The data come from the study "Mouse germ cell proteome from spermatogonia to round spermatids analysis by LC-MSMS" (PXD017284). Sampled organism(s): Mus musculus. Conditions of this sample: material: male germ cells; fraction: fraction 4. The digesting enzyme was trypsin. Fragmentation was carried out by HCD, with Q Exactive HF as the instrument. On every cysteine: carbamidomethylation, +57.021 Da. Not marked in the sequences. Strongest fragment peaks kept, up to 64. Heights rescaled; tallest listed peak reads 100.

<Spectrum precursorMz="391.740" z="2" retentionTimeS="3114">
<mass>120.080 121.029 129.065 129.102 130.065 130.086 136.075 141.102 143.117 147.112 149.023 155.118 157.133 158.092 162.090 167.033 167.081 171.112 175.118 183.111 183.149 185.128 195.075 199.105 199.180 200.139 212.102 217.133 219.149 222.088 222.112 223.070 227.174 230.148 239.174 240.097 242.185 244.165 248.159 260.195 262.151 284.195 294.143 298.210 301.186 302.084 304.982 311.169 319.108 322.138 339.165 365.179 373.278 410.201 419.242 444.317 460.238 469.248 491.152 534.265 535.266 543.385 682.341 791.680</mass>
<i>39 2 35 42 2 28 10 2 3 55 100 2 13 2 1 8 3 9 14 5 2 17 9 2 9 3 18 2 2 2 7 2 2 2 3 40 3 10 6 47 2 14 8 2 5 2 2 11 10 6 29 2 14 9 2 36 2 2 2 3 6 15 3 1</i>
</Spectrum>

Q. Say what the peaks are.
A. 147.112 = y1, 260.195 = y2, 373.278 = y3, 444.317 = y4, 543.385 = y5, 240.097 = b2, 339.165 = b3, 410.201 = b4, 129.102 = y1-H2O, 130.086 = y1-NH3, 242.185 = y2-H2O, 222.088 = b2-H2O, 223.070 = b2-NH3, 322.138 = b3-NH3, 212.102 = a2, 311.169 = a3, 143.117 = int. VA-CO, 157.133 = int. AL-CO, 171.112 = int. VA, 185.128 = int. AL, 199.180 = int. LL-CO, 227.174 = int. LL, 284.195 = int. VAL, 298.210 = int. ALL

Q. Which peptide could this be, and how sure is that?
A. [-17.0265]-QQVALLK (almost certain)

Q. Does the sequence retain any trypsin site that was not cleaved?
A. None.